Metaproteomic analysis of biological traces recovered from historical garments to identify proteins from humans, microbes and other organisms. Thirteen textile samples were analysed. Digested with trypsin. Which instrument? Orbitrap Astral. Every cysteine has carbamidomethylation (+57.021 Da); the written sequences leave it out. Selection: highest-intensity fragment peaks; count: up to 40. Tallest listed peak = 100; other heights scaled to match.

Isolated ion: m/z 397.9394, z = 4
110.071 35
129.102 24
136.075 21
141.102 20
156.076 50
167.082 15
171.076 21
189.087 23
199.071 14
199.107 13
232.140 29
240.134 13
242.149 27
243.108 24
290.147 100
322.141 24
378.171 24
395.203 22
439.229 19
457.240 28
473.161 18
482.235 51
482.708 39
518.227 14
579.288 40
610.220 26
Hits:
- IQAGSPAPEKHDDSH (prob. 0.99)
Modified residues: none
Formula: C66H101N21O25
Share of listed intensity explained: 48%
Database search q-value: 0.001
Order not fixed by the main ion series: I1-Q2, A3-S5, P8-K10
Peak annotations: 110.07 imm. H; 156.08 y1; 242.15 b2; 243.11 y2; 322.14 y8+++; 378.17 y10+++; 395.20 EKH internal; 439.23 b5-H2O; 457.24 b5; 473.16 y4; 482.71 y8++; 518.23 y9++; 610.22 y5